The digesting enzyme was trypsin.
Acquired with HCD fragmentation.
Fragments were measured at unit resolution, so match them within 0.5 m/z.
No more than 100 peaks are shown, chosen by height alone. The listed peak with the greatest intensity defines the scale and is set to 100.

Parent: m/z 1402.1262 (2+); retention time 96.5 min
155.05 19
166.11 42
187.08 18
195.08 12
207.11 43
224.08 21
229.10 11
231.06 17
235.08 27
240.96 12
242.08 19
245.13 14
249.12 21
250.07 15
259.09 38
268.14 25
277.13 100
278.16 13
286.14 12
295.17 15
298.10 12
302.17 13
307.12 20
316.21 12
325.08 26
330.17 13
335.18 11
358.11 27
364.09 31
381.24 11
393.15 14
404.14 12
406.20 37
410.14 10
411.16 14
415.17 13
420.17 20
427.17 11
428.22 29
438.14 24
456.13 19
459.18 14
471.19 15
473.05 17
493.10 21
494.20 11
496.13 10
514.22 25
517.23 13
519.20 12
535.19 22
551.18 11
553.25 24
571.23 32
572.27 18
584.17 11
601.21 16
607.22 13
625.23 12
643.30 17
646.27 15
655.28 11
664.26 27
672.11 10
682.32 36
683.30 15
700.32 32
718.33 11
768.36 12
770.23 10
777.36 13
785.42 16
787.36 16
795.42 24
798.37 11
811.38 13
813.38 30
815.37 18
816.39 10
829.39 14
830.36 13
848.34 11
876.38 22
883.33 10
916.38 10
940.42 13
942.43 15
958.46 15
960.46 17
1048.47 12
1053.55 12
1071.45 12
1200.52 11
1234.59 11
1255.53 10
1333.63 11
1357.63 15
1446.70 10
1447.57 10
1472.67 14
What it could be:
- GPSTLDELFEELDKNGDGEVSFEEF [probable, 90%]
Modified residues: none; Calculated monoisotopic mass: 2802.2396 Da; Precursor error: -0.6 ppm; Matched intensity: 37%; Cleavage: one end was not made by the enzyme; Order not fixed by the main ion series: G1-P2, T4-L5, D6-E7, E10-L12, K14-E23
Assigned peaks: {"277.13": "y(2)-18", "166.11": "y(1)", "406.20": "y(3)-18", "682.32": "b(7)-18", "700.32": "b(7)", "571.23": "y(4) or b(6)", "813.38": "b(8)", "428.22": "a(5)", "325.08": "b(4)-18", "795.42": "b(8)-18", "438.14": "b(5)-18", "553.25": "b(6)-18 or y(4)-18", "224.08": "b(3)-18", "155.05": "b(2)", "456.13": "b(5)", "242.08": "b(3)", "960.46": "b(9)", "785.42": "a(8)", "942.43": "b(9)-18", "295.17": "y(2)", "1357.63": "y(12)", "683.30": "b(7)-18 13C", "1472.67": "y(13)", "1071.45": "b(10)-18", "1200.52": "b(11)-18", "1446.70": "b(13)", "1447.57": "b(13) 13C"}